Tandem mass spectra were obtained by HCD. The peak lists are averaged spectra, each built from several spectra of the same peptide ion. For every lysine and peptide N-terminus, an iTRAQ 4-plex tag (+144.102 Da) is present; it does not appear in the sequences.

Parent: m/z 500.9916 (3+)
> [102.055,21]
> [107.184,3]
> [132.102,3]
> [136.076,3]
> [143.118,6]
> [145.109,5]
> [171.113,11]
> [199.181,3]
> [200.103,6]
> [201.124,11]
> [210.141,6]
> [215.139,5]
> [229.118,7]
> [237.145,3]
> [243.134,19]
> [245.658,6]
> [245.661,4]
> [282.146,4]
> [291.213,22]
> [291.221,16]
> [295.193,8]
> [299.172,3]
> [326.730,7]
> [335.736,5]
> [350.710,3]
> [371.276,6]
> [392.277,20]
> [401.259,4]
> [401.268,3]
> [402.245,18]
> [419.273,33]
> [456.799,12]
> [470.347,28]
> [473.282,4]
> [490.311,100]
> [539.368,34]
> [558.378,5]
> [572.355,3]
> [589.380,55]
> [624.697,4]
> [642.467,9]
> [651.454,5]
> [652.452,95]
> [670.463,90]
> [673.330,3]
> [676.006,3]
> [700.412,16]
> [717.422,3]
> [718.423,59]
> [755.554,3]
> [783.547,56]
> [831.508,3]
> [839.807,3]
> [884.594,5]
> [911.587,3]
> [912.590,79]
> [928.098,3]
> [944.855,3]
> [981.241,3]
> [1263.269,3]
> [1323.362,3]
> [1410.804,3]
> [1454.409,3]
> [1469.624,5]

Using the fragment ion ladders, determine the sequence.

A neutral mass of 1499.953 Da follows from the precursor at m/z 500.9916 with charge 3+.

y series, read from the C-terminus, beginning at water plus a proton (19.018):
y1 291.213: +272.195 = K(+144.10)
y2 419.273: +128.060 = Q
y3 490.311: +71.038 = A
y4 589.380: +99.069 = V
y5 718.423: +129.043 = E
y6 831.508: +113.085 = L/I
Whole peptide (MH+) minus the last y ion: 669.45 = an unassigned stretch

b series (read from the N-terminus; start 1.007, a proton):
b2 371.276: +370.269 = possibly L/I + L/I, after taking off the terminal +144.10
b3 470.347: +99.071 = V
b5 670.463: +200.116 = a gap consistent with L/I + S, or T + V
b6 783.547: +113.084 = L/I
b7 912.590: +129.043 = E

Putting the steps together: [370.269 Da]V[200.116 Da]LEVAQK. This is not a full sequence. L is written for L/I.

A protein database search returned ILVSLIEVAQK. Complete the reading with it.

370.269 Da is [iTRAQ4plex]-IL, whose residues add up to 370.270.
200.116 Da is SL, whose residues add up to 200.116.
Whole peptide: calculated 1499.953 Da, measured 1499.953.

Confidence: confident
Fragment matches: y3 = 490.311, b5-H2O = 652.452, b5 = 670.463, b7 = 912.590, y5 = 718.423, b6 = 783.547, y4 = 589.380, b4-H2O = 539.368, y2 = 419.273, b3 = 470.347, y1 = 291.213, imm(E) = 102.055, int. IE = 243.134, y2-NH3 = 402.245, y5-H2O = 700.412, int. VA = 171.113, int. SL = 201.124, a5 = 642.467, y4^2+ = 295.193, int. EV = 229.118, y3^2+ = 245.658, y2^2+ = 210.141, int. VA-CO = 143.118, int. AQ = 200.103, b2 = 371.276, a7 = 884.594, whole tag = 145.109, int. IE-CO = 215.139, y3-NH3 = 473.282, y2-H2O = 401.259, y3-NH3^2+ = 237.145, y5-H2O^2+ = 350.710, y6 = 831.508, y4-NH3 = 572.355, a6 = 755.554, int. VAQ = 299.172